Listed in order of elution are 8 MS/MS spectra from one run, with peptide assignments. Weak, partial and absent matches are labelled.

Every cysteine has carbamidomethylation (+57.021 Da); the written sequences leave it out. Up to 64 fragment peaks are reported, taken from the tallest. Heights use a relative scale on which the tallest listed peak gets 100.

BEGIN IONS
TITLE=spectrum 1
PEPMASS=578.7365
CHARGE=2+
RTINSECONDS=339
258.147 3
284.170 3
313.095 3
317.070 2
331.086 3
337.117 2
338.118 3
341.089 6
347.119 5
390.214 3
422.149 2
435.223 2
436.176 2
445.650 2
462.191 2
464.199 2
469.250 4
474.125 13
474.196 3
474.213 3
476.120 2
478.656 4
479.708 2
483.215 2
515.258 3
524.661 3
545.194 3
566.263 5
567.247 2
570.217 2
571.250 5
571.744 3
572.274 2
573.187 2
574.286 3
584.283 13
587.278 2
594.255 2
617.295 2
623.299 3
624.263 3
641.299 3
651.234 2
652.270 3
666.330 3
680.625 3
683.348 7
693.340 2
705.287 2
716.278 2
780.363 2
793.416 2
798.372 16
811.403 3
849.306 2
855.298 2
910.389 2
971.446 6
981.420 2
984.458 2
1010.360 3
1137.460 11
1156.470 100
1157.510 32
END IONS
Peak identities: y2 at 284.17 | b3-H2O at 341.09 | y4 at 469.25 | b4 at 474.13 | y8^2 at 479.71 | y5-H2O at 566.26 | y5-NH3 at 567.25 | precursor-NH3^2 at 570.22 | b5 at 573.19 | y5 at 584.28 | y6-NH3 at 666.33 | y6 at 683.35 | y7-H2O at 780.36 | y7 at 798.37 | b8-H2O at 855.30 | b9 at 1010.36 | precursor at 1156.47
Call: (-17.03)-QSCDVDGQHK (almost certain)

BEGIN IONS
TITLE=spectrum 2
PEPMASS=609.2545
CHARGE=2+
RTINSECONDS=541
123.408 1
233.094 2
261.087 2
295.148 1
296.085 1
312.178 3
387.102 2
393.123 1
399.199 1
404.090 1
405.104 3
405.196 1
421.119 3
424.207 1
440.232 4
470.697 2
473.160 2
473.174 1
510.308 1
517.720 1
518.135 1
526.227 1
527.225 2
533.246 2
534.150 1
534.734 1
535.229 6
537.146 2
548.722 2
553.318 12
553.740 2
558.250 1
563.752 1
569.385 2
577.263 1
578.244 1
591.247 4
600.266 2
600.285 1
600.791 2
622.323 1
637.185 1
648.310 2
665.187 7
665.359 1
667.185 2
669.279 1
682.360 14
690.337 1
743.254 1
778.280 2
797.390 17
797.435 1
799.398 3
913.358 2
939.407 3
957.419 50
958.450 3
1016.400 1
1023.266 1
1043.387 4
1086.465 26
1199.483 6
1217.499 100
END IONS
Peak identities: a2 at 233.09 | b2 at 261.09 | y2-NH3 at 295.15 | y2 at 312.18 | a3 at 393.12 | y6^2 at 399.20 | int ECD at 405.10 | b3 at 421.12 | y3 at 440.23 | y7-NH3^2 at 470.70 | b4-H2O at 518.14 | int ECDE at 534.15 | y8-H2O^2 at 534.73 | y8-NH3^2 at 535.23 | y4 at 553.32 | b5 at 665.19 | y5 at 682.36 | b6 at 778.28 | y6 at 797.39 | y7-H2O at 939.41 | y7 at 957.42 | b8 at 1043.39 | y8 at 1086.47 | precursor at 1217.50
Call: MECDEIQHR (almost certain)

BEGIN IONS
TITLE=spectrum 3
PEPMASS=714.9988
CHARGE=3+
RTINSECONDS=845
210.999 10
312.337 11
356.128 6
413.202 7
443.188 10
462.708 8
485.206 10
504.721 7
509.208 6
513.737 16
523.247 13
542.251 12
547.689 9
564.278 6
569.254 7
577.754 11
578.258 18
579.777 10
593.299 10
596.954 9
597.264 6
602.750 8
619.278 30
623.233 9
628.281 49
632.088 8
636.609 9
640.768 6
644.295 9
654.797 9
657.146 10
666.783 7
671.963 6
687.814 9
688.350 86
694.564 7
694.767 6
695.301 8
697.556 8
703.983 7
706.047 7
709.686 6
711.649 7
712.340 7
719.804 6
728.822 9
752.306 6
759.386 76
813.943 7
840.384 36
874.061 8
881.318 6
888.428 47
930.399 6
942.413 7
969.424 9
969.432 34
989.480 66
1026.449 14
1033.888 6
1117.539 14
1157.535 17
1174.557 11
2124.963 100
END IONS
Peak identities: int PSLD at 413.20 | int QEGQ at 443.19 | b10-H2O^2 at 504.72 | b11^2 at 577.75 | b12-H2O^2 at 619.28 | b12^2 at 628.28 | y6 at 688.35 | b14-NH3^2 at 719.80 | y7 at 759.39 | b8 at 840.38 | y8 at 888.43 | b9 at 969.42 | y9 at 989.48 | b10 at 1026.45 | y10 at 1117.54 | y11-NH3 at 1157.54 | y11 at 1174.56
Call: VTHESSAQEGQTEAPSLDEK (about even); VTHESSAQEGQTEAPSIDEK (about even)
Leucine and isoleucine cannot be told apart here.

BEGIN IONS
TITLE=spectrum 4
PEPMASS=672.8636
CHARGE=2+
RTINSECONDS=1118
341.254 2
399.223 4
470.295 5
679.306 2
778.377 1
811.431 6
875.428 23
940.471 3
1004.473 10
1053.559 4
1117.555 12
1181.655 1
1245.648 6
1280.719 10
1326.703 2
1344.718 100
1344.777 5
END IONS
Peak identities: b3 at 341.25 | b4 at 470.30 | y5 at 679.31 | y6 at 778.38 | y7-CH4SO at 811.43 | y7 at 875.43 | y8-CH4SO at 940.47 | y8 at 1004.47 | y9-CH4SO at 1053.56 | y9 at 1117.56 | y10-CH4SO at 1181.66 | y10 at 1245.65 | precursor at 1344.72
Call: VKIEPVVEEM(+15.99)R (almost certain)

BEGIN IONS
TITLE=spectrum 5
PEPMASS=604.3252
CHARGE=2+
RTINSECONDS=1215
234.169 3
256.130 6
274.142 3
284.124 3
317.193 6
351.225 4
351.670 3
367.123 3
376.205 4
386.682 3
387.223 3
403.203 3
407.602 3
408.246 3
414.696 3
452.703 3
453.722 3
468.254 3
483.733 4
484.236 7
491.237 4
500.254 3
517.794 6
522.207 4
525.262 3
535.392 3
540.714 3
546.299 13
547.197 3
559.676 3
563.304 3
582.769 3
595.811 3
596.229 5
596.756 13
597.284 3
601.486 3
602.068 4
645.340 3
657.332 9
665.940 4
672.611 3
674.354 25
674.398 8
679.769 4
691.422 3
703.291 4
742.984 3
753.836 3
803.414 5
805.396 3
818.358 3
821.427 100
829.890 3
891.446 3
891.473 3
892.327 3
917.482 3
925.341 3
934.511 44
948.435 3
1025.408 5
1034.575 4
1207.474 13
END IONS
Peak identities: b3-H2O at 256.13 | b3 at 274.14 | y3 at 317.19 | b4 at 387.22 | y5 at 546.30 | precursor-NH3^2 at 595.81 | y6-NH3 at 657.33 | y6 at 674.35 | y7-H2O at 803.41 | y7 at 821.43 | b8 at 891.45 | y8-NH3 at 917.48 | y8 at 934.51
Call: SSVIFQQTAAR (almost certain)

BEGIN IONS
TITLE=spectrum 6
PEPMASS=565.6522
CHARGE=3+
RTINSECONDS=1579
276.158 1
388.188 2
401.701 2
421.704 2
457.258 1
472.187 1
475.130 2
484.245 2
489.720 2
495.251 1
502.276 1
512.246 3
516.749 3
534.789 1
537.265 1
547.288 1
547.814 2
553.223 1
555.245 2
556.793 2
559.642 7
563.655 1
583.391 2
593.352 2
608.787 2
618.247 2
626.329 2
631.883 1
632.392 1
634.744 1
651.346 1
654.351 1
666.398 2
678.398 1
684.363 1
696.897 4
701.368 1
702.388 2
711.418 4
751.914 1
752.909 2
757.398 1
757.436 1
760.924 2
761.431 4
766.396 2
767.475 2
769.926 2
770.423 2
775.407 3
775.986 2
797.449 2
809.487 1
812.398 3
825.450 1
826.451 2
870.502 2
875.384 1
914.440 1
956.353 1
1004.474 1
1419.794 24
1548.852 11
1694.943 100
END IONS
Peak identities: y2 at 276.16 | b4 at 512.25 | b9^2 at 547.81 | precursor-H2O^3 at 559.64 | y13-H2O^2 at 760.92 | b13-NH3^2 at 766.40 | y13^2 at 769.93 | y13^2 iso1 at 770.42 | a7 at 797.45 | b7 at 825.45 | y7 at 870.50 | b12 at 1419.79 | b13 at 1548.85 | precursor at 1694.94
Call: RPEELSLLRPVEEK (highly likely)

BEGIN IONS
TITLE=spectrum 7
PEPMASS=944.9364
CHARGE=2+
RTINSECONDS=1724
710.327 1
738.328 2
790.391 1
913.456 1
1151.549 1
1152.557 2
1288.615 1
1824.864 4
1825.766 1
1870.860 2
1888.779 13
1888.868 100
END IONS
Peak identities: a6 at 710.33 | b6 at 738.33 | y6 at 790.39 | y9 at 1151.55 | y10 at 1288.62 | precursor at 1888.87
Call: (-17.03)-QQM(+15.99)TLHPYTPFDQQR (about even)

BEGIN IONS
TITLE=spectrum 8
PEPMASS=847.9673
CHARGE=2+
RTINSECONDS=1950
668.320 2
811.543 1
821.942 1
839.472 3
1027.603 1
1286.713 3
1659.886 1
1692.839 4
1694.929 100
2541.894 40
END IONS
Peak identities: b6 at 668.32 | y7 at 811.54 | y9 at 1027.60 | y11 at 1286.71 | precursor at 1694.93
Call: THGICVSEPLTLIVR (about even)

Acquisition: Sample details: organism: Oncorhynchus mykiss. The proteins underwent trypsin digestion. Measured on timsTOF Pro.